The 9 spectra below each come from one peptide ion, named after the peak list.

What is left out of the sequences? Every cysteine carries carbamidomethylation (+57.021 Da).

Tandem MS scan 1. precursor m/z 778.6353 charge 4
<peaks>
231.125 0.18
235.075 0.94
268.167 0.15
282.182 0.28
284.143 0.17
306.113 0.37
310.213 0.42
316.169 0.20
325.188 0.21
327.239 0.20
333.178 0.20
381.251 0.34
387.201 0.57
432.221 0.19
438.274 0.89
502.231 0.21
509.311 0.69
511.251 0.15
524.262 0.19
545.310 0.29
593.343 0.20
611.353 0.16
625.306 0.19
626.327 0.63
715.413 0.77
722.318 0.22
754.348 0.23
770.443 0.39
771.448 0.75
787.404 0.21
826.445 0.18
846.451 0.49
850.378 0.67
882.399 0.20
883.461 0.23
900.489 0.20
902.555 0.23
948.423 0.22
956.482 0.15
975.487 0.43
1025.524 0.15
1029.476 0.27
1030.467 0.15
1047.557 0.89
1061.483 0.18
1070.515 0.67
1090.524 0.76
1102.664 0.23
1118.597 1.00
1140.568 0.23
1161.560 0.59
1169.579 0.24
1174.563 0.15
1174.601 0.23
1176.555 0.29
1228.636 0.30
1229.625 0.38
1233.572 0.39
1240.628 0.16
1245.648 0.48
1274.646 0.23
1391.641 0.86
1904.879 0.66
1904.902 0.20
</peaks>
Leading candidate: SM(+15.99)APVLALASHIPSSEIGTGFFQETHPDR
Confidence in the match: 90%
Backbone bonds with an ion: 13 of 28
Identified fragments:
387.201  y3
524.262  y4
625.306  y5
754.348  y6
882.399  y7
1029.476  y8
1176.555  y9
1233.572  y10
1391.641  y12
1904.879  y17
235.075  b2
306.113  b3
502.231  b5
268.167  int APV
310.213  int PVL
381.251  int APVL

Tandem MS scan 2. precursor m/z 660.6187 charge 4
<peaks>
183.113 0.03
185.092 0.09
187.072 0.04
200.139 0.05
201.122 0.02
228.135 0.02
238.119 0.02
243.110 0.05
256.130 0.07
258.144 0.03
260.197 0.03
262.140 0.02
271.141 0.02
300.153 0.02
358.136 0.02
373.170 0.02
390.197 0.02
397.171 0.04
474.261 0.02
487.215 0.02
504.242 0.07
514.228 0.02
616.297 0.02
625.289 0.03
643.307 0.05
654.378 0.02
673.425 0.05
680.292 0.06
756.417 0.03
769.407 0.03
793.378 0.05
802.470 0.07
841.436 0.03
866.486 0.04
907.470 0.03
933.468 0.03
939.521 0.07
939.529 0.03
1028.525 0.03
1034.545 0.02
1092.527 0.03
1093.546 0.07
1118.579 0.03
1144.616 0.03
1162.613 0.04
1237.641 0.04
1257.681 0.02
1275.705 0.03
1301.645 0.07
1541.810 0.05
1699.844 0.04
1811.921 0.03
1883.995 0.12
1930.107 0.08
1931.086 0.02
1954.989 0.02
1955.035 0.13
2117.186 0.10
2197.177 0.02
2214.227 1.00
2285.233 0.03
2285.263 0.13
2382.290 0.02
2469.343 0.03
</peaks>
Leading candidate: AVSPAPGEGPVRPVSVSLHEGTIAALK
Confidence in the match: 90%
Backbone bonds with an ion: 11 of 26
Identified fragments:
260.197  y2
673.425  y7
802.470  y8
939.529  y9
1931.086  y19
2117.186  y21
2214.227  y22
2285.263  y23
2382.290  y24
2469.343  y25
258.144  b3
1118.579  b12
654.378  y13-H2O++
2197.177  y22-NH3
1275.705  y26-H2O++
183.113  int SL-H2O
185.092  int SP
187.072  int GE
201.122  int SL
238.119  int SPA-H2O
256.130  int SPA

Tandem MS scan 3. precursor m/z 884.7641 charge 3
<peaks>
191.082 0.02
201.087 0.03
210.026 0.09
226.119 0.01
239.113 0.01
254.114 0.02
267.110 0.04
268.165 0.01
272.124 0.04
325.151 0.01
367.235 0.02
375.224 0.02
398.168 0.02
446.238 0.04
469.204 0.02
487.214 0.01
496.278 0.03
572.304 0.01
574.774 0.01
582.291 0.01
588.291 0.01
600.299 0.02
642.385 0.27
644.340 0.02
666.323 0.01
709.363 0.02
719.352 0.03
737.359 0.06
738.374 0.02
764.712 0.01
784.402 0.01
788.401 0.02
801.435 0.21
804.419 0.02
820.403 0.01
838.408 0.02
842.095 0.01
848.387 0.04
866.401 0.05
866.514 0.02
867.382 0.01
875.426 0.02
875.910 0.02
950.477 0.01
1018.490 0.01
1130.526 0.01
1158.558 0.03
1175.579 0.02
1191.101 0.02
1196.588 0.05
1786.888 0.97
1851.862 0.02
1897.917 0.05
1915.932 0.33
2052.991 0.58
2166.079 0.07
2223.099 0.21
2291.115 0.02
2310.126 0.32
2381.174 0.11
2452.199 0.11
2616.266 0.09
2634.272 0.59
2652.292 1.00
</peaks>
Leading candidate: EAAASGLHEPNAMVVSTADAAGRPSSR
Confidence in the match: 99%
Backbone bonds with an ion: 13 of 26
Identified fragments:
446.238  y4
801.435  y8
1175.579  y12
588.291  y12++
788.401  y16++
1786.888  y18
1915.932  y19
2052.991  y20
2166.079  y21
2223.099  y22
2310.126  y23
2381.174  y24
2452.199  y25
201.087  b2
272.124  b3
487.214  b6
600.299  b7
737.359  b8
866.401  b9
574.774  b12++
1851.862  b19
784.402  y8-NH3
1158.558  y12-NH3
1897.917  y19-H2O
1018.490  y20-NH3++
254.114  b3-H2O
325.151  b4-H2O
469.204  b6-H2O
582.291  b7-H2O
719.352  b8-H2O
848.387  b9-H2O
1130.526  b12-H2O
572.304  a7
709.363  a8
838.408  a9
2652.292  precursor
239.113  int HE-CO
267.110  int HE

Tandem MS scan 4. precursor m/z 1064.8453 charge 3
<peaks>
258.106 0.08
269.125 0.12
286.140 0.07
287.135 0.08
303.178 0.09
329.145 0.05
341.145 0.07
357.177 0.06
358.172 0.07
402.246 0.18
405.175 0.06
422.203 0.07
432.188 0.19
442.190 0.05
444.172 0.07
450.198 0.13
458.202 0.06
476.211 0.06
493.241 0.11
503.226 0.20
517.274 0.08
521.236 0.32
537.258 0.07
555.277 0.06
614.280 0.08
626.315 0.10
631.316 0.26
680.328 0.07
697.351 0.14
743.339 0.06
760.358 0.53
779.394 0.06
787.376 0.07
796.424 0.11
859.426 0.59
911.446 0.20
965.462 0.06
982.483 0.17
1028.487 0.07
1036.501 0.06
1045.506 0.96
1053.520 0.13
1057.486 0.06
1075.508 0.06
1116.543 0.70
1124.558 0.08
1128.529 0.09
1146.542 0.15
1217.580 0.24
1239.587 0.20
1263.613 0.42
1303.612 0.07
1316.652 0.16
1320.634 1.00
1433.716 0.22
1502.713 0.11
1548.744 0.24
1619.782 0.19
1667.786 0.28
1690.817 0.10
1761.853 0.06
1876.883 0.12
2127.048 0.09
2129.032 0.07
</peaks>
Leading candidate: GASAYAPENTLAAVDAAADLGFAWVENDVQR
Confidence in the match: 99%
Backbone bonds with an ion: 22 of 30
Identified fragments:
303.178  y2
402.246  y3
517.274  y4
631.316  y5
760.358  y6
859.426  y7
1045.506  y8
1116.543  y9
1263.613  y10
1320.634  y11
1433.716  y12
1548.744  y13
1619.782  y14
1690.817  y15
1761.853  y16
1876.883  y17
287.135  b4
450.198  b5
521.236  b6
1075.508  b11
1146.542  b12
1217.580  b13
1316.652  b14
1502.713  b16
1028.487  y8-NH3
1303.612  y11-NH3
269.125  b4-H2O
432.188  b5-H2O
503.226  b6-H2O
1057.486  b11-H2O
1128.529  b12-H2O
422.203  a5
493.241  a6
286.140  int AVD
329.145  int NDV
341.145  int PEN
357.177  int AAVD
442.190  int PENT
555.277  int PENTL
626.315  int PENTLA

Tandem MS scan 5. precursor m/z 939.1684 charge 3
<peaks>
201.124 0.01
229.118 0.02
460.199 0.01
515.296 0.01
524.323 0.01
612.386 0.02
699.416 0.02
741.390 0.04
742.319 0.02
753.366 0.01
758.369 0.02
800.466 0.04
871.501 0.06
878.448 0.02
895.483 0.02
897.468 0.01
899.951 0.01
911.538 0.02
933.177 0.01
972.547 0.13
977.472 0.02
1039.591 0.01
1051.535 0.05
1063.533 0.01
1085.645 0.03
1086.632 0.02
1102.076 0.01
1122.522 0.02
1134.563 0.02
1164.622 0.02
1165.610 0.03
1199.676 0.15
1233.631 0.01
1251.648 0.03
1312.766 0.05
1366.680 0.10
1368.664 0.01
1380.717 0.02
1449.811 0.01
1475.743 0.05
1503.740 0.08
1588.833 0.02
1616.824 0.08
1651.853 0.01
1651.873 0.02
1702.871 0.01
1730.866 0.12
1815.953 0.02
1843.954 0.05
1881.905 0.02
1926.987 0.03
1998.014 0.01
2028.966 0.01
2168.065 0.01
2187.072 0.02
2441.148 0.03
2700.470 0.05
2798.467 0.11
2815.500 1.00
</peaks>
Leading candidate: DGMRPGQPVLISDHLNLTATSPIVGAR
Confidence in the match: 99%
Backbone bonds with an ion: 14 of 26
Identified fragments:
612.386  y6
699.416  y7
800.466  y8
871.501  y9
972.547  y10
1199.676  y12
1312.766  y13
1449.811  y14
1651.873  y16
2700.470  y26
460.199  b4
1051.535  b10
1164.622  b11
1251.648  b12
1366.680  b13
1503.740  b14
1616.824  b15
1730.866  b16
1843.954  b17
1926.987  b18-H2O
1998.014  b19-H2O
2187.072  b21-NH3
1475.743  a14
1588.833  a15
1702.871  a16
1815.953  a17
2815.500  precursor
201.124  int IS

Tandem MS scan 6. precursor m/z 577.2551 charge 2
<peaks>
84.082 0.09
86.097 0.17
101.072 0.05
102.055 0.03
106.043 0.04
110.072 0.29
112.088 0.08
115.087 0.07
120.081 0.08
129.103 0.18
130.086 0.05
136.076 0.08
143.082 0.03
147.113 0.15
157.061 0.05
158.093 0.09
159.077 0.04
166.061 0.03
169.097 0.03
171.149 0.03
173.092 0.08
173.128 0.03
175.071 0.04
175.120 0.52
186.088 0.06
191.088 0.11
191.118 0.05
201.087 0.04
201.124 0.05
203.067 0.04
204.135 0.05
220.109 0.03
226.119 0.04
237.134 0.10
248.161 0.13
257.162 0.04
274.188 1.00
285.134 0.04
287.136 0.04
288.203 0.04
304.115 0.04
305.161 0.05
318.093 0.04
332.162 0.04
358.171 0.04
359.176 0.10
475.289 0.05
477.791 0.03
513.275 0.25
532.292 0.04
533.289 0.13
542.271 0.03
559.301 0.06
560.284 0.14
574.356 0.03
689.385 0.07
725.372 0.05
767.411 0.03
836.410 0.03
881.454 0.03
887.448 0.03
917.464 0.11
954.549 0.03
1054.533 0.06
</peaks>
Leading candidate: SDDM(+15.99)DVNITK
Confidence in the match: 90%
Backbone bonds with an ion: 7 of 9
Identified fragments:
147.113  y1
248.161  y2
475.289  y4
574.356  y5
689.385  y6
203.067  b2
318.093  b3
129.103  y1-H2O
130.086  y1-NH3
887.448  y8-CH4SO
175.071  a2
84.082  immonium K-NH3
86.097  immonium L/I

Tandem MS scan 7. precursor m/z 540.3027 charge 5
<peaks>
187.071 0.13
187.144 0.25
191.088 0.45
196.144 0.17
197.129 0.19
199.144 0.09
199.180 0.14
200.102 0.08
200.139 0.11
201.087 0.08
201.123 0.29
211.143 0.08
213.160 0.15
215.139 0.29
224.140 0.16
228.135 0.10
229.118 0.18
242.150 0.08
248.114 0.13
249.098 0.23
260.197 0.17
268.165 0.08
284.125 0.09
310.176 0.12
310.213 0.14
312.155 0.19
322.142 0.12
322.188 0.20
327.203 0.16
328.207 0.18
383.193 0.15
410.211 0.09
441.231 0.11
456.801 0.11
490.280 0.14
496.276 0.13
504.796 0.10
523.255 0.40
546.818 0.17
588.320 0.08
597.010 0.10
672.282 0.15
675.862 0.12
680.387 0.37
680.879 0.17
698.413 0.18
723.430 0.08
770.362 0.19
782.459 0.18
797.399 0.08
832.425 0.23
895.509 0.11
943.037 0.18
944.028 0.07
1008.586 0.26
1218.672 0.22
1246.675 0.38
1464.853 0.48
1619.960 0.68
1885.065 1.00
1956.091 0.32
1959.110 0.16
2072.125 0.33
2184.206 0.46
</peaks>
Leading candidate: ADLTLLDAPSHVHLAYRPGVPLVSR
Confidence in the match: 90%
Backbone bonds with an ion: 7 of 24
Identified fragments:
1464.853  y13
782.459  y14++
1885.065  y17
943.037  y17++
1956.091  y18
2184.206  y20
187.071  b2
1218.672  b23++
327.203  y6-NH3++
383.193  b4-H2O
496.276  b5-H2O
284.125  int DAP
310.213  int VPL
322.188  int HLA

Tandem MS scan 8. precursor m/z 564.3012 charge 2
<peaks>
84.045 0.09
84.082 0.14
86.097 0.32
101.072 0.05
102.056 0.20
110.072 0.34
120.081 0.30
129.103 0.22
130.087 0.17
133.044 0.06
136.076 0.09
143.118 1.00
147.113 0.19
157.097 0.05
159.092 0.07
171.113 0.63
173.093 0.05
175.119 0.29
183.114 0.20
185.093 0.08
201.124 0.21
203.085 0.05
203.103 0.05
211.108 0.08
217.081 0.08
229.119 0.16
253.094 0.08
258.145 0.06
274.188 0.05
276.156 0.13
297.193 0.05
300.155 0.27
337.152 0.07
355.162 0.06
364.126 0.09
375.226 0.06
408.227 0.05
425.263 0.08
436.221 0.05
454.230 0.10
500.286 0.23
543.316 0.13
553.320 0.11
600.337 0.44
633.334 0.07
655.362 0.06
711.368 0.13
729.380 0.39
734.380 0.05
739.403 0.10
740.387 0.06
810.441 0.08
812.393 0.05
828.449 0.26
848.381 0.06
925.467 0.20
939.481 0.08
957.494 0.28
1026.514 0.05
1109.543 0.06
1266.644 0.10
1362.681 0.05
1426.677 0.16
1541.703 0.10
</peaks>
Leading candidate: AVEVEGPAVEK
Confidence in the match: 99%
Backbone bonds with an ion: 8 of 10
Identified fragments:
147.113  y1
276.156  y2
375.226  y3
543.316  y5
600.337  y6
729.380  y7
828.449  y8
957.494  y9
171.113  b2
300.155  b3
129.103  y1-H2O
130.087  y1-NH3
258.145  y2-H2O
711.368  y7-H2O
810.441  y8-H2O
939.481  y9-H2O
143.118  a2
201.124  int VE-CO
211.108  int VE-H2O
229.119  int VE
355.162  int EGPA
84.045  immonium E-H2O
84.082  immonium K-NH3
102.056  immonium E

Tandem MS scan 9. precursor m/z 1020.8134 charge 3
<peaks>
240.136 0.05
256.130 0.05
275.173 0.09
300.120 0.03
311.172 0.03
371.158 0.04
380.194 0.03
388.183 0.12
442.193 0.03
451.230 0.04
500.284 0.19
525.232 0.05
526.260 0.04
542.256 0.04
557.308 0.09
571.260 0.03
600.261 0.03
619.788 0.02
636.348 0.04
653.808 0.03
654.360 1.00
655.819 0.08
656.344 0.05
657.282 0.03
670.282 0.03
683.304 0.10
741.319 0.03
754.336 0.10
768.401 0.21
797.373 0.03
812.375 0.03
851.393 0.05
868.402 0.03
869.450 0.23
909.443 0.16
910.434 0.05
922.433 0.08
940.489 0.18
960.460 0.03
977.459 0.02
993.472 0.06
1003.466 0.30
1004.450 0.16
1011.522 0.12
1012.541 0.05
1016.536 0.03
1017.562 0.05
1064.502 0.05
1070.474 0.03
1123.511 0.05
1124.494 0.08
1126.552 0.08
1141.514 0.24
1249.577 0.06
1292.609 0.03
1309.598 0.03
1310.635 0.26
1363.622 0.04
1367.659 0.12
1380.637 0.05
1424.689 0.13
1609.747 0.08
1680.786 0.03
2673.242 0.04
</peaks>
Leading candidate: TTANPGPGTASDAPAAAGQGGPSDAATNPGPGAAGK
Confidence in the match: 99%
Backbone bonds with an ion: 21 of 35
Identified fragments:
275.173  y3
500.284  y6
557.308  y7
654.360  y8
768.401  y9
869.450  y10
940.489  y11
1011.522  y12
1126.552  y13
1310.635  y15
655.819  y15++
1367.659  y16
1424.689  y17
1609.747  y19
1680.786  y20
960.460  y23++
2673.242  y32
388.183  b4
542.256  b6
797.373  b9
868.402  b10
1070.474  b12
1141.514  b13
1309.598  b15
1380.637  b16
1292.609  y15-H2O
256.130  b3-H2O
371.158  b4-NH3
525.232  b6-NH3
851.393  b10-NH3
1123.511  b13-H2O
1124.494  b13-NH3
1363.622  b16-NH3
240.136  int APA
300.120  int PSD
311.172  int APAA
380.194  int PGPGA
442.193  int PSDAA
451.230  int PGPGAA

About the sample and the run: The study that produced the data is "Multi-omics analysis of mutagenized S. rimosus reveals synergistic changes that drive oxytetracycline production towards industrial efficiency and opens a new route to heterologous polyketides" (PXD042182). Sample from Streptomyces rimosus subsp. rimosus. The digestion used trypsin. Instrument = Q Exactive HF. Fragment peaks have been charge-reduced to 1+ wherever their charge could be determined.